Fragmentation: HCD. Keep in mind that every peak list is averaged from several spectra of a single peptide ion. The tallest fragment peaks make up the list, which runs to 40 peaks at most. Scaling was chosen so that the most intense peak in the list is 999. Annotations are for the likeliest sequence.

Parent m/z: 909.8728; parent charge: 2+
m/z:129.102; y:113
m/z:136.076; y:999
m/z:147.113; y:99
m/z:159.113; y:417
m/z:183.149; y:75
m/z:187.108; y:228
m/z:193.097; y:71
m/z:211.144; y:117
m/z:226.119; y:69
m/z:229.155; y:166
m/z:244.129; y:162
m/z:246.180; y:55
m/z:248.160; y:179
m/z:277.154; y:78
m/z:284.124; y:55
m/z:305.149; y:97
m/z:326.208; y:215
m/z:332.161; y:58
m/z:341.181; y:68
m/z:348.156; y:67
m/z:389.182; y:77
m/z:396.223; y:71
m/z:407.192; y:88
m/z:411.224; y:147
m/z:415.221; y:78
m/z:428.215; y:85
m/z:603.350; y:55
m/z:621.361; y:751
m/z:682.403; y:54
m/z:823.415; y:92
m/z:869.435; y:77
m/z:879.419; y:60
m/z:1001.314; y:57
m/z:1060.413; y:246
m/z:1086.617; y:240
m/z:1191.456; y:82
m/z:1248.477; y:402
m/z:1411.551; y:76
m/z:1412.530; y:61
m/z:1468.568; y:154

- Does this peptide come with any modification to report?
  Yes. The peptide carries the following: oxidation on M7 and cysteinylation on C8.

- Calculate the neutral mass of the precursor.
  By the relation M = (m/z − 1.00728) × 2, M is 1817.731 Da.

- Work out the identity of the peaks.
  147.11 → y1 +K
248.16 → y2 +T
411.22 → y3 +Y
621.36 → y5 +PL
823.42 → y7 +SD
187.11 → b2 +SV
407.19 → b4 +YG
129.10 → y1-H2O
603.35 → y5-H2O
332.16 → b3-H2O
389.18 → b4-H2O
159.11 → a2
183.15 → int PL-CO
211.14 → int PL
277.15 → int LY
136.08 → Imm-Y

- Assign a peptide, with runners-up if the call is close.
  {"SVYGYGM(+15.99)C(+119.00)SDPLYTK": 0.98}

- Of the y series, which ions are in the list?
  y1, y2, y3, y5 and y7.

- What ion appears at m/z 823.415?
  Ion: y7. m/z: 823.415. Corresponds to the last 7 residues (SDPLYTK), charge 1+.